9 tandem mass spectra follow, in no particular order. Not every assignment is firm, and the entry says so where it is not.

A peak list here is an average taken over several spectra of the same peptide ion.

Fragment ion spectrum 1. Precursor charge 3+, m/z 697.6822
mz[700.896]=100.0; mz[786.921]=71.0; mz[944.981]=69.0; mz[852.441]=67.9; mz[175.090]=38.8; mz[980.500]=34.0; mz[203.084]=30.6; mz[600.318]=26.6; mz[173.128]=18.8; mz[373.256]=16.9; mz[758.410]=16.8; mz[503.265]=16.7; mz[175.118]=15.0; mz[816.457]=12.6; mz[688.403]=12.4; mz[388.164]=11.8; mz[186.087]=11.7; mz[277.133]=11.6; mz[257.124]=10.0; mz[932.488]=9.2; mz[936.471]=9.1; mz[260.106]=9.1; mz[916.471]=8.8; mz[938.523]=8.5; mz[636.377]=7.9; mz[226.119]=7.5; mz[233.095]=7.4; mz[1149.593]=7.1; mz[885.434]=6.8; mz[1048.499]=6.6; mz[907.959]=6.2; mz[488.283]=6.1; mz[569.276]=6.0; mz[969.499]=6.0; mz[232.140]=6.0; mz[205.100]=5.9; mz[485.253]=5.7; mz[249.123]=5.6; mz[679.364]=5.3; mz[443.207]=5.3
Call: MAGQMGN[Deamidated]ERVTVQSLDVVR
Match confidence: 99%
Modified residues: deamidation on N7
From protein: Large ribosomal subunit protein uL3 (rplC, P60438)
Location: 161-179
Fragment assignments: {"y12^2": 700.896, "y14^2": 786.921, "y17^2": 944.981, "y15^2": 852.441, "a2": 175.090, "y18^2": 980.500, "b2": 203.084, "y3": 373.256, "y13^2": 758.410, "y1": 175.118, "y7": 816.457, "y6": 688.403, "b4": 388.164, "internal GQ": 186.087, "internal AGQ": 257.124, "y17-NH3^2": 936.471, "b3": 260.106, "y16^2": 916.471, "y11^2": 636.377, "y16-NH3^2": 907.959, "y4": 488.283}

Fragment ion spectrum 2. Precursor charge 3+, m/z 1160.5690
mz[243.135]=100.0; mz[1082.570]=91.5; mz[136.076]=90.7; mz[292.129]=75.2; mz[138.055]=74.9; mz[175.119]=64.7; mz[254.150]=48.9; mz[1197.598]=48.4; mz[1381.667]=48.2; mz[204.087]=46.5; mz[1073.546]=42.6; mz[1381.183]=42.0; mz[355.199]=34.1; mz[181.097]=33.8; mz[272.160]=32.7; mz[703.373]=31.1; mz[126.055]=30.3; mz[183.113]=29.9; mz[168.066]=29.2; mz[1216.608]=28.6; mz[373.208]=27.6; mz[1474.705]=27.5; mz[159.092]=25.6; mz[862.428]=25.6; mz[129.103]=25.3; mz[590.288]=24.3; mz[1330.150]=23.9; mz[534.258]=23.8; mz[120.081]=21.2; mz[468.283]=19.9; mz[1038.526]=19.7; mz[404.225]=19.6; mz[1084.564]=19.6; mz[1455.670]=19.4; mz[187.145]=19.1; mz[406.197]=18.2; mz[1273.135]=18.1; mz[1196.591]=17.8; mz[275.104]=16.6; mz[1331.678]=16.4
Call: LSALTLEGVDYQLNGVDVHSDSYNSVLGEAGTR
Match confidence: 60%
Fragment assignments: {"Y immonium": 136.076, "y1": 175.119, "b3-H2O": 254.150, "b3": 272.160, "y7": 703.373, "b2-H2O": 183.113, "internal SALT": 373.208, "y6": 590.288, "b5-H2O": 468.283, "y4": 404.225, "y14": 1455.670}

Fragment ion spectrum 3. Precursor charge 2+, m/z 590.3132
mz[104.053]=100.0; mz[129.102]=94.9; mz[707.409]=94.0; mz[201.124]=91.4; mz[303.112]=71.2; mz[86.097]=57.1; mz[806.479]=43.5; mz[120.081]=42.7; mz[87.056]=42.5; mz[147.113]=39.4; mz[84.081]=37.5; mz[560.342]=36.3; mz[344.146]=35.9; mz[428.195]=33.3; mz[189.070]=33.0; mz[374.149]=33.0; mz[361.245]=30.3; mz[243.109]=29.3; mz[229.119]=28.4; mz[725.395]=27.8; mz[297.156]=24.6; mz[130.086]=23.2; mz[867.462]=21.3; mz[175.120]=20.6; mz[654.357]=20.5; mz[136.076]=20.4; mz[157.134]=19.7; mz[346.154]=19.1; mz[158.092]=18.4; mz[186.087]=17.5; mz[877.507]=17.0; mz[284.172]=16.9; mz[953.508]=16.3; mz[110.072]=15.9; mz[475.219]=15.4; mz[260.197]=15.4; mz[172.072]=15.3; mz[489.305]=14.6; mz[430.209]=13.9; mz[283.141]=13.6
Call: MGNAVFAQTLK
Match confidence: 99%
Modified residues: none
From protein: ABC transporter periplasmic-binding protein YphF (yphF, P77269)
Location: 280-290
Fragment assignments: {"M immonium": 104.053, "y1-H2O": 129.102, "y6": 707.409, "b3": 303.112, "L/I immonium": 86.097, "y7": 806.479, "F immonium": 120.081, "N immonium": 87.056, "y1": 147.113, "K-NH3 immonium": 84.081, "y5": 560.342, "b2": 189.070, "b4": 374.149, "y3": 361.245, "internal GNA": 243.109, "y1-NH3": 130.086, "a4": 346.154, "internal NA-CO": 158.092, "internal NA": 186.087, "y8": 877.507, "y2": 260.197, "internal GN": 172.072, "y4": 489.305}

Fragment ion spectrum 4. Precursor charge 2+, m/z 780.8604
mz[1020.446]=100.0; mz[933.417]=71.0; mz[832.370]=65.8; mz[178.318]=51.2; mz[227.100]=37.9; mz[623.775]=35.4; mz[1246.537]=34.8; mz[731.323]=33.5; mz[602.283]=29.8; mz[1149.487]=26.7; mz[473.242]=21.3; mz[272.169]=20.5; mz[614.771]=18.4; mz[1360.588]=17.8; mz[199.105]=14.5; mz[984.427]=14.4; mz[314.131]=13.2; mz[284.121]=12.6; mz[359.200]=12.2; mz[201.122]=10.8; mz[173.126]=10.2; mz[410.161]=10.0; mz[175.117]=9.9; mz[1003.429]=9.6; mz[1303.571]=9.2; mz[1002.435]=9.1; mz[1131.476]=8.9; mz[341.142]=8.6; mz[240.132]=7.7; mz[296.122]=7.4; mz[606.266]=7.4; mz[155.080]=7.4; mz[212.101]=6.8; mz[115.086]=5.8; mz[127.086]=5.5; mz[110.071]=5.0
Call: LSGGPESTTEENSPR
Match confidence: 99%
Modified residues: none
From protein: GMP synthase [glutamine-hydrolyzing] (guaA, P04079)
Location: 56-70
Fragment assignments: {"y9": 1020.446, "y8": 933.417, "y7": 832.370, "internal PE": 227.100, "y11^2": 623.775, "y11": 1246.537, "y6": 731.323, "y5": 602.283, "y10": 1149.487, "y4": 473.242, "y2": 272.169, "y11-H2O^2": 614.771, "y13": 1360.588, "internal PE-CO": 199.105, "internal PES": 314.131, "internal GPE": 284.121, "y3": 359.200, "b2": 201.122, "a2": 173.126, "y1": 175.117, "y9-NH3": 1003.429, "y12": 1303.571, "y9-H2O": 1002.435, "y10-H2O": 1131.476, "internal GGPE": 341.142, "b3-H2O": 240.132, "internal PES-H2O": 296.122, "internal GP": 155.080, "internal GGP": 212.101, "internal GP-CO": 127.086}

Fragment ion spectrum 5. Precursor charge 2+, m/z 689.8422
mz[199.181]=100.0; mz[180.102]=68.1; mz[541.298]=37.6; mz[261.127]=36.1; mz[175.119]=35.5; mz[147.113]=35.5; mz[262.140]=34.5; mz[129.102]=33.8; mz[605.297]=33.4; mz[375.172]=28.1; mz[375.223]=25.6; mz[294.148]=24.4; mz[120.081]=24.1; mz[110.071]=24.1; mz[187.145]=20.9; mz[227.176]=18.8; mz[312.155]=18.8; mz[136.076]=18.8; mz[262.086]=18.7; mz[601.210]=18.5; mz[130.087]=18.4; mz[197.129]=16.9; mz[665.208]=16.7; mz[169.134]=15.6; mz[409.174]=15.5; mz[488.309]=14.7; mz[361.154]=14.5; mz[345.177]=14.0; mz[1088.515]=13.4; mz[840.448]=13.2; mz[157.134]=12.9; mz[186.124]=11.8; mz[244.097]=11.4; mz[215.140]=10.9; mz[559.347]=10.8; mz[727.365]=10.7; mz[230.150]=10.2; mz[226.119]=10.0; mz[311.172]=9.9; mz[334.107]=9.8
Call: LLN[Deamidated]DTDM[Oxidation]AIIDK
Match confidence: 99%
Modified residues: deamidation on N3 and oxidation on M7
From protein: Ribose-phosphate pyrophosphokinase (prs, P0A717)
Location: 183-194
Fragment assignments: {"a2": 199.181, "y1": 147.113, "y2": 262.140, "y1-H2O": 129.102, "y3": 375.223, "b2": 227.176, "y1-NH3": 130.087, "y4": 488.309, "y6-NH3^2": 345.177, "y10-CH4SO": 1088.515, "y5": 559.347, "internal DM[Oxidation]A": 334.107}

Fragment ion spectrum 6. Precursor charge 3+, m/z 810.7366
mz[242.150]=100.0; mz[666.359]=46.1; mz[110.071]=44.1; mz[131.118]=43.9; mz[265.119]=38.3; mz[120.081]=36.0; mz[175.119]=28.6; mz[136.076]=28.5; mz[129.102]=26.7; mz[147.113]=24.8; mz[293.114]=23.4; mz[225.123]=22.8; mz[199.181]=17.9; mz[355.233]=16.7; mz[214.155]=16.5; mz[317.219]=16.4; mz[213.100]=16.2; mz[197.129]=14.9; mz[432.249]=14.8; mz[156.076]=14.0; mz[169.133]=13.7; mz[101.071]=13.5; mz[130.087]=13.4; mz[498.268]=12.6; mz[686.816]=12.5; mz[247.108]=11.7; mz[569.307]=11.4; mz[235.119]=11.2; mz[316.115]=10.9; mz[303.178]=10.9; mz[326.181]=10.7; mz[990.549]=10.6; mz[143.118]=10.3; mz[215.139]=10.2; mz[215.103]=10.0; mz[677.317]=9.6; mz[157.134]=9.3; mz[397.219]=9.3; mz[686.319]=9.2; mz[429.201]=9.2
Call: LQILADEYLPVDEGGIPHDGLK, carrying a potassium ion in place of a proton (+37.956 Da) at an undetermined site
Match confidence: 90%
From protein: Aldose 1-epimerase (galM, P0A9C3)
Location: 192-213
Fragment assignments: {"b2": 242.150, "y6": 666.359, "H immonium": 110.071, "internal EY-CO": 265.119, "Y immonium": 136.076, "y1-H2O": 129.102, "y1": 147.113, "internal EY": 293.114, "b2-NH3": 225.123, "b3": 355.233, "a2": 214.155, "y3": 317.219, "internal PV": 197.129, "y4": 432.249, "internal PV-CO": 169.133, "Q immonium": 101.071, "y1-NH3": 130.087, "y5": 569.307, "internal PH": 235.119, "internal VD": 215.103}

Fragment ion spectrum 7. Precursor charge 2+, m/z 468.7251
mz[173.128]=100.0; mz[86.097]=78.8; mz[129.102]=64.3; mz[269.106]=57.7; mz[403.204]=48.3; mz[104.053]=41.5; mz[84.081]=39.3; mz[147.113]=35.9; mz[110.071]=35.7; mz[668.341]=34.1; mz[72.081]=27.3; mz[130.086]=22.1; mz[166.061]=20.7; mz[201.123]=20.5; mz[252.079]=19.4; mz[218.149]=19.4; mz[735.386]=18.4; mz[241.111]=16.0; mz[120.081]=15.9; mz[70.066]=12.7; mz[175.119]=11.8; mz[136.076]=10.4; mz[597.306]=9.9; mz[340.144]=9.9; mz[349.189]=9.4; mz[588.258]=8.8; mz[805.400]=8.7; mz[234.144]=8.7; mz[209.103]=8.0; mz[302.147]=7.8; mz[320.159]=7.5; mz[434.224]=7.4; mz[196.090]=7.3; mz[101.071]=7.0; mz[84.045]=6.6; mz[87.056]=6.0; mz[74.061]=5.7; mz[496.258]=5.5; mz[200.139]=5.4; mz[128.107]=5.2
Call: MHATFMAK
Match confidence: 99%
Modified residues: none
From protein: Gamma-glutamylputrescine synthetase PuuA (puuA, P78061)
Location: 264-271
Fragment assignments: {"y1-H2O": 129.102, "b2": 269.106, "y7^2": 403.204, "M immonium": 104.053, "K-NH3 immonium": 84.081, "y1": 147.113, "H immonium": 110.071, "y6": 668.341, "y1-NH3": 130.086, "y2-NH3": 201.123, "y2": 218.149, "a2": 241.111, "F immonium": 120.081, "y5": 597.306, "b3": 340.144, "y3": 349.189, "b5": 588.258, "y7": 805.400, "internal HA": 209.103, "internal ATF-H2O": 302.147, "internal ATF": 320.159, "T immonium": 74.061, "y4": 496.258, "y2-H2O": 200.139}

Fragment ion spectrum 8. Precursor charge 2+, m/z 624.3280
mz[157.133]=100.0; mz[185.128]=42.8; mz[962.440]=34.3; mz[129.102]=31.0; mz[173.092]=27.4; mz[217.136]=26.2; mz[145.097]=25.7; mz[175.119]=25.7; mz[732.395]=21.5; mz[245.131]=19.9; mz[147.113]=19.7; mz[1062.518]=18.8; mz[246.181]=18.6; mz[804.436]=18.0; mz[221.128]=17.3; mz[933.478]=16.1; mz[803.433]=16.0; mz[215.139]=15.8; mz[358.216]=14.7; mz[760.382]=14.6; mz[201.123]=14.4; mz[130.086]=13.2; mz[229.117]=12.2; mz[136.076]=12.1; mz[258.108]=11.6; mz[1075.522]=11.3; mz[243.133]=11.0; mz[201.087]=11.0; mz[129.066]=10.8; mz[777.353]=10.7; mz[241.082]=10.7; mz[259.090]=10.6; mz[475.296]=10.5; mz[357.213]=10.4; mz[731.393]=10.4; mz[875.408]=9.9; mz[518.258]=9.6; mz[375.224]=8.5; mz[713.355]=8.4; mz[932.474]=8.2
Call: MLIITGPNM[Oxidation]GGK
Match confidence: 90%
Modified residues: oxidation on M9
From protein: DNA mismatch repair protein MutS (mutS, P23909)
Location: 609-620
Fragment assignments: {"y1-H2O": 129.102, "a2": 217.136, "b2": 245.131, "y1": 147.113, "b3": 358.216, "y1-NH3": 130.086, "y8": 777.353, "y8-CH4SO": 713.355}

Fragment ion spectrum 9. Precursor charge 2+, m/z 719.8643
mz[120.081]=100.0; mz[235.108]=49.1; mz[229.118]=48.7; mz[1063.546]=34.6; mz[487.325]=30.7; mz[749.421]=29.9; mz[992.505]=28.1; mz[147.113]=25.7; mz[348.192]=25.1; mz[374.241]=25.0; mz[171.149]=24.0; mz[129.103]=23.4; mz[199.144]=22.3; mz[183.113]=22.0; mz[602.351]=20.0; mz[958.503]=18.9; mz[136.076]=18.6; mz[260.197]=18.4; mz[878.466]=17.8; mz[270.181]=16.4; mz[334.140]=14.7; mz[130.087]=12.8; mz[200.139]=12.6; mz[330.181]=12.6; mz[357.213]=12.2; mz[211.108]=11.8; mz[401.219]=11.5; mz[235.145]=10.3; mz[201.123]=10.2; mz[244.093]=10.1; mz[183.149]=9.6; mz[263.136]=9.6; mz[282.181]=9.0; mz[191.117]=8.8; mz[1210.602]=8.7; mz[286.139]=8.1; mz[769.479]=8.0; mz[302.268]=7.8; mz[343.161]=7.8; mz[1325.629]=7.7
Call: LN[Deamidated]FANEFDLNIK
Match confidence: 99%
Modified residues: deamidation on N2
Fragment assignments: {"F immonium": 120.081, "b2": 229.118, "y9": 1063.546, "y4": 487.325, "y6": 749.421, "y8": 992.505, "y1": 147.113, "a3": 348.192, "y3": 374.241, "y1-H2O": 129.103, "y5": 602.351, "y2": 260.197, "y7": 878.466, "internal N[Deamidated]FA": 334.140, "y1-NH3": 130.087, "y3-NH3": 357.213, "b2-H2O": 211.108, "a2": 201.123, "internal NE": 244.093, "y10": 1210.602, "internal DLN": 343.161, "y11": 1325.629}

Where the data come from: The sample comes from Escherichia coli. Fragmentation mode: HCD.